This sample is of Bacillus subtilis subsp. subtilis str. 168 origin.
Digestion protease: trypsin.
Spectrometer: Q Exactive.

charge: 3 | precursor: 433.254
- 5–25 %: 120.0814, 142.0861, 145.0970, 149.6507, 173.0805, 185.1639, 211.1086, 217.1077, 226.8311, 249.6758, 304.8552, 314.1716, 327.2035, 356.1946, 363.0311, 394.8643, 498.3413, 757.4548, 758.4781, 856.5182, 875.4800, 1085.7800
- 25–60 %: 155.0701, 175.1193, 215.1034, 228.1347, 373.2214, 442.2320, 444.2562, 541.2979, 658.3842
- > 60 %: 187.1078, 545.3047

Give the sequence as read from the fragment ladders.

The precursor ion (m/z 433.254, charge 3+) has a neutral mass of 1296.740 Da.

From a start of water plus a proton (19.018), the y ions read from the C-terminal end:
y1 175.1193: +156.1015 = R
y3 373.2214: +198.1021 = a gap that may be P + T (this step gives no order)
y4 444.2562: +71.0348 = A
y5 545.3047: +101.0485 = T
y6 658.3842: +113.0795 = L/I
y7 757.4548: +99.0706 = V
y8 856.5182: +99.0634 = V
Between the last y ion and the whole peptide (MH+): 441.23 = a stretch of undetermined residues

b fragments, read from the N-terminus, starting with one proton (1.007):
b2 215.1034: +214.0961 = a gap that may be D + V (this step gives no order)
b3 314.1716: +99.0682 = V
b4 442.2320: +128.0604 = Q
b5 541.2979: +99.0659 = V

Combined: [214.0961 Da]VQVVLTA[198.1021 Da]R. These steps give only the mass of each gap. Each L may be isoleucine.

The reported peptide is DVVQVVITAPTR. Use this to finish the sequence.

214.0961 = DV (calculated 214.095)
198.1021 = PT (calculated 198.100)
Calculated mass 1296.740 Da; observed 1296.740 Da.

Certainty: very high, 99%
Peaks accounted for: y1 +R 175.1193, y3 +PT 373.2214, y4 +A 444.2562, y5 +T 545.3047, y6 +I 658.3842, y7 +V 757.4548, y8 +V 856.5182, b2 +DV 215.1034, b3 +V 314.1716, b4 +Q 442.2320, b5 +V 541.2979, y3-17 356.1946, a2 187.1078, VQ internal 228.1347, VVQ internal 327.2035